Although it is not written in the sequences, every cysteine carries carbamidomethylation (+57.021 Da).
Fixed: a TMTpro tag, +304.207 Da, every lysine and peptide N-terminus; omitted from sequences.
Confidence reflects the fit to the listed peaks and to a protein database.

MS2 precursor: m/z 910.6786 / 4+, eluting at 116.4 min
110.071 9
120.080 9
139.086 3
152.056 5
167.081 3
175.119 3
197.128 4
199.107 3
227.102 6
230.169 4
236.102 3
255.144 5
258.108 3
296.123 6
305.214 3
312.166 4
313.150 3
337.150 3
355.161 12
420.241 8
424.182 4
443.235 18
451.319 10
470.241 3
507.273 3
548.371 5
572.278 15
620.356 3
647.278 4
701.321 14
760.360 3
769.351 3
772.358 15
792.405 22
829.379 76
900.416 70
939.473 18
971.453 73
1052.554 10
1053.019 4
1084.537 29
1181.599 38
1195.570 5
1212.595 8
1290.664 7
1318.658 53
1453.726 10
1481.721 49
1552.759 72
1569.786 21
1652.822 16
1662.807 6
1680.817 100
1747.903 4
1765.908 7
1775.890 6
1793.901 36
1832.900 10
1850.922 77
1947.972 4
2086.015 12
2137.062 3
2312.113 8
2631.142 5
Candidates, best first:
* DSLGDFIEHYAQLGPSS(ph)PEQLAAGAEEGGGPR: favoured
* DSLGDFIEHYAQLGPS(ph)SPEQLAAGAEEGGGPR: outside chance
Protein: Transcriptional regulator protein Pur-beta (Purb, O35295)
Taxon: Mus musculus
Measured neutral mass: 3638.685 Da
Ions assigned for the first candidate: 110.071 (imm. H), 120.080 (imm. F), 175.119 (y1+), 199.107 (int PE-CO), 227.102 (int PE), 255.144 (y2-NH3+), 258.108 (int EQ), 305.214 (whole tag), 312.166 (y3-NH3+), 337.150 (int PEQ-H2O), 355.161 (int PEQ), 420.241 (b1+), 443.235 (y5+), 507.273 (b2+), 572.278 (y6+), 620.356 (b3+), 701.321 (y7+), 772.358 (y8+), 792.405 (b5+), 829.379 (y9+), 900.416 (y10+), 939.473 (b6+), 971.453 (y11+), 1052.554 (b7+), 1084.537 (y12+), 1181.599 (b8+), 1195.570 (y13-NH3+), 1212.595 (y13+), 1290.664 (a9+), 1318.658 (b9+), 1453.726 (a10+), 1481.721 (b10+), 1552.759 (b11+), 1652.822 (a12+), 1662.807 (b12-H2O+), 1680.817 (b12+), 1765.908 (a13+), 1775.890 (b13-H2O+), 1793.901 (b13+), 1832.900 (b14-H2O+), 1850.922 (b14+), 1947.972 (b15+)

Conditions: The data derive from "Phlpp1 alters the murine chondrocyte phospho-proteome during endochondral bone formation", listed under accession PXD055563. The biological source of the sample is Mus musculus. Recorded for this sample: material: chondrocytes; extract: phosphopeptide enriched (Fe-NTA); fraction: 06. The digestion used trypsin. The mass spectrometer used for acquisition was Orbitrap Fusion Lumos.